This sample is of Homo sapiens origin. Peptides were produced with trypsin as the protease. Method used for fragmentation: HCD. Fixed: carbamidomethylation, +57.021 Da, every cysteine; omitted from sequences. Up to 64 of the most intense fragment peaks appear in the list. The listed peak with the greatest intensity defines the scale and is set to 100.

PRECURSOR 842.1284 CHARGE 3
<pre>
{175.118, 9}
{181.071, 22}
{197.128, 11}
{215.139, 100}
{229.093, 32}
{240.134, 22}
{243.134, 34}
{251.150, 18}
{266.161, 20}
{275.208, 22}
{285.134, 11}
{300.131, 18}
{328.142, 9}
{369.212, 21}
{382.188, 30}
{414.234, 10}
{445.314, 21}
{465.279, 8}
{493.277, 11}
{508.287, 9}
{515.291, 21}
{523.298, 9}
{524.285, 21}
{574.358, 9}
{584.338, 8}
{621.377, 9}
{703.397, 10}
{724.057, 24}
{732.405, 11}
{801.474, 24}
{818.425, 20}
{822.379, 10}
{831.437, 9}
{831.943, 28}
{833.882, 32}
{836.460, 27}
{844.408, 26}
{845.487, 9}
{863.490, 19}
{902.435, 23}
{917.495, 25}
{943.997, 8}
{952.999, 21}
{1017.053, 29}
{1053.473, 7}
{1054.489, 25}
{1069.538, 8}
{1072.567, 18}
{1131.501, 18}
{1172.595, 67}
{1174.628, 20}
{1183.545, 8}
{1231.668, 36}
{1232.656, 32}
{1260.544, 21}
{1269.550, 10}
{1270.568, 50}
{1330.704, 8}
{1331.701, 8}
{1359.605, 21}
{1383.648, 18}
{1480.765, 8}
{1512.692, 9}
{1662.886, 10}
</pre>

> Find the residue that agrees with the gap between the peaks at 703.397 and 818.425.
Subtraction gives 115.028, which matches the residue mass of aspartate (D) (115.027).

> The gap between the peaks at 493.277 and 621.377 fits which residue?
The residue mass of lysine (K) is 128.095, which matches the gap of 128.100.

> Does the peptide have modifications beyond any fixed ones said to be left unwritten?
Modifications to report: none.

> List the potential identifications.
ELLHKELPSFVGEKVDEEGLKK (99%)

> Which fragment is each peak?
{"a2": 215.139, "b2": 243.134, "y2": 275.208, "int. VGEK": 414.234, "y4": 445.314, "a4": 465.279, "b4": 493.277, "int. LHKE": 508.287, "b9-H2O++": 515.291, "y9++": 523.298, "y5": 574.358, "b5": 621.377, "y6": 703.397, "b6-H2O": 732.405, "y7": 818.425, "y15++": 831.437, "parent-NH3+++": 836.460, "b7-H2O": 845.487, "b7": 863.490, "y8": 917.495, "y17-NH3++": 943.997, "y10": 1174.628, "y11": 1231.668}

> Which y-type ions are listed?
y2, y4, y5, y6, y7, y8, y9, y10, y11 and y15.